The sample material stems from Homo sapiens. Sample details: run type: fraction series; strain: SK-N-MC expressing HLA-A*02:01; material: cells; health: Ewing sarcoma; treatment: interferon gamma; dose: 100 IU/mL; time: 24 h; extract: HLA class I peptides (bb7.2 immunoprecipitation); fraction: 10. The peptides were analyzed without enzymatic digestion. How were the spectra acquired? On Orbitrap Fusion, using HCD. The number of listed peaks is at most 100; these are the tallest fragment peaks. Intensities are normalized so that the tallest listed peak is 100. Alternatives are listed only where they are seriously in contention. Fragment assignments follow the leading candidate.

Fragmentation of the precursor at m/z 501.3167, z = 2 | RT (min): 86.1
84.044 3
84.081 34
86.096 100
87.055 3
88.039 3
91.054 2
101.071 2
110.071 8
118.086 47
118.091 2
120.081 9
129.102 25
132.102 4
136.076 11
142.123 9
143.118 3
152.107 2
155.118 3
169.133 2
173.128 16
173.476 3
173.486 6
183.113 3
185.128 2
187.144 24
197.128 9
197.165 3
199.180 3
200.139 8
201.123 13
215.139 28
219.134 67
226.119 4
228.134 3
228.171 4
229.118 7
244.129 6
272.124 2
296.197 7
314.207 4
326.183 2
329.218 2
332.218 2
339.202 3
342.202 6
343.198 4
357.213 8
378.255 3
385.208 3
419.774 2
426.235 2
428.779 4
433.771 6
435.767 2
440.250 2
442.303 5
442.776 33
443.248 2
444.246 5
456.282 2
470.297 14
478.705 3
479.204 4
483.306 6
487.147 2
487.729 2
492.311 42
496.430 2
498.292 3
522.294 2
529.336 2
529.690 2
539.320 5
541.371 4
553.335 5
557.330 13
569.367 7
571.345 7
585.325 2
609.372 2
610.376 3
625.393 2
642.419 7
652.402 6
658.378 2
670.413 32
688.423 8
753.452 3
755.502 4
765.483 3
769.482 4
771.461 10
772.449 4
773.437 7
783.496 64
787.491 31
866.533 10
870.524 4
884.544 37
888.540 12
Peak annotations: {"118.09": "y1", "219.13": "y2", "332.22": "y3", "688.42": "y6", "787.49": "y7", "888.54": "y8", "215.14": "b2", "314.21": "b3", "442.30": "b4", "557.33": "b5", "670.41": "b6", "783.50": "b7", "884.54": "b8", "442.78": "b8²⁺", "201.12": "y2-H2O", "769.48": "y7-H2O", "870.52": "y8-H2O", "435.77": "y8-H2O²⁺", "197.13": "b2-H2O", "296.20": "b3-H2O", "539.32": "b5-H2O", "652.40": "b6-H2O", "765.48": "b7-H2O", "866.53": "b8-H2O", "433.77": "b8-H2O²⁺", "187.14": "a2", "529.34": "a5", "642.42": "a6", "755.50": "a7", "492.31": "parent-H2O²⁺", "228.17": "internal VK", "229.12": "internal DL", "244.13": "internal KD", "329.22": "internal TVK", "342.20": "internal DLL", "343.20": "internal VKD", "357.21": "internal KDL", "443.25": "internal DLLT", "444.25": "internal TVKD", "456.28": "internal VKDL", "470.30": "internal KDLL", "84.08": "imm K-NH3", "86.10": "imm L/I", "88.04": "imm D"}
ID: ITVKDLLTV
P(correct): 99%
PTMs: none; Molecular formula: C46H84N10O14; Theoretical neutral mass: 1000.6168 Da; Explained intensity: 75%; Cleavages seen: 8 of 8; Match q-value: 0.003; Protein: Proline-rich protein 11 (PRR11, Q96HE9); Location: 227-235; Species: Homo sapiens; Neutral mass: 1000.619 Da